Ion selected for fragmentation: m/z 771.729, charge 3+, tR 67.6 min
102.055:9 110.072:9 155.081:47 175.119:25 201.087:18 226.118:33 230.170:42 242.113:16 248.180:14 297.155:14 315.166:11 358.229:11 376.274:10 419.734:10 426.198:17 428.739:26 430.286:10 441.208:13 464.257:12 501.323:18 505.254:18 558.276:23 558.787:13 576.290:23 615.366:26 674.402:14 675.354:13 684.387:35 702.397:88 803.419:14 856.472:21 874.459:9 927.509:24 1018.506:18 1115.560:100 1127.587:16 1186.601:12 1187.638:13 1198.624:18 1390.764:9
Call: [+229.1629]-SLAGGSPGAAEAPGSAQVAGLC[+57.0215]R
How sure: firm
Calculated mass: 2312.1746 Da; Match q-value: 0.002; Protein match: Amyloid beta precursor like protein 1 (APLP1, A0A8P0SC03); Protein's organism: Canis lupus; Measured neutral mass: 2312.165 Da; Termini: one end was not made by the enzyme
Ion assignments:
ion	m/z
immonium E	102.055
int PG	155.081
y1	175.119
int AE	201.087
int PGA	226.118
cleaved tag	230.170
int GSP	242.113
int PGAA	297.155
int PGAAE	426.198
b2	430.286
int PGSAQ	441.208
b3	501.323
y4	505.254
y5	576.290
b5	615.366
a6	674.402
y6	675.354
b6-H2O	684.387
b6	702.397
y7	803.419
b8	856.472
y8	874.459
b9	927.509
y10	1018.506
y11	1115.560
b11	1127.587
y12	1186.601
b12	1198.624

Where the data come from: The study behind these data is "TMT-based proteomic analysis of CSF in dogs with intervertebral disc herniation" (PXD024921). Sample from Canis lupus familiaris. Sample details: material: cerebrospinal fluid; multiplexed groups: intervertebral disc herniation and healthy control, with pooled internal standard. Proteins were cut into peptides with trypsin. Instrument | Q Exactive Plus.